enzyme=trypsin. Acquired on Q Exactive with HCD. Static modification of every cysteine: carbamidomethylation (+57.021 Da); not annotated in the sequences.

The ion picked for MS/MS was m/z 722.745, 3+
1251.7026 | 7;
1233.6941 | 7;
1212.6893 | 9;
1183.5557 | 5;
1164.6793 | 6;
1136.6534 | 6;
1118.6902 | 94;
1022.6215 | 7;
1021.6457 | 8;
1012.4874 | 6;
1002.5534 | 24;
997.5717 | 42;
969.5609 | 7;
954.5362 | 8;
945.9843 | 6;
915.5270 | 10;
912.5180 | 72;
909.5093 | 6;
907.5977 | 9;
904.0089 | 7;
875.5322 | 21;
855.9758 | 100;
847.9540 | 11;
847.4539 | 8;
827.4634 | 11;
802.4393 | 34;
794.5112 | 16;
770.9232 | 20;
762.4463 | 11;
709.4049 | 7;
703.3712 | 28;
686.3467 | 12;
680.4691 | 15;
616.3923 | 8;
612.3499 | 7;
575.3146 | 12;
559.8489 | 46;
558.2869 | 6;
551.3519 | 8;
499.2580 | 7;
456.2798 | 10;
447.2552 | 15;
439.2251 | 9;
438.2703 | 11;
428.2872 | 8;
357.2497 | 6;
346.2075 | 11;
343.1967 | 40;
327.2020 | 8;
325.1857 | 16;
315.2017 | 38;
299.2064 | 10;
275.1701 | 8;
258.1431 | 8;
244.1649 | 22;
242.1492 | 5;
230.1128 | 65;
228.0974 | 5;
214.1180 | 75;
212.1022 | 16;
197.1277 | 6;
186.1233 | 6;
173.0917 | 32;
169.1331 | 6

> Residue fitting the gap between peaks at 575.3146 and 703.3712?
Gap: 128.0566 | Match: glutamine (Q) | Residue mass: 128.0586

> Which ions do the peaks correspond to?
  275.1701 y2 +QK
  346.2075 y3 +A
  447.2552 y4 +T
  575.3146 y5 +Q
  703.3712 y6 +Q
  802.4393 y7 +V
  915.5270 y8 +I
  1002.5534 y9 +S
  1212.6893 y11 +PL
  770.9232 y14++ +GRD
  827.4634 y15++ +L
  855.9758 y16++ +G
  912.5180 y17++ +I
  997.5717 y19++ +GL
  173.0917 b2 +TA
  230.1128 b3 +G
  343.1967 b4 +L
  456.2798 b5 +I
  954.5362 b10
  1164.6793 b12 +PL
  1251.7026 b13 +S
  258.1431 y2-NH3
  558.2869 y5-NH3
  686.3467 y6-NH3
  904.0089 y17-NH3++
  212.1022 b3-H2O
  325.1857 b4-H2O
  438.2703 b5-H2O
  1233.6941 b13-H2O
  315.2017 a4
  428.2872 a5
  242.1492 internal AGL

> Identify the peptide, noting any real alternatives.
TAGLIGLGRDPLSIVQQTAQK - confident, 99%

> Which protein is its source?
Protein ASPARTIC PROTEASE IN GUARD CELL 2-like (LOC104232155, A0A1U7X9I0, Nicotiana sylvestris), residues 293 to 313; it is shared, with other genes numbering 3.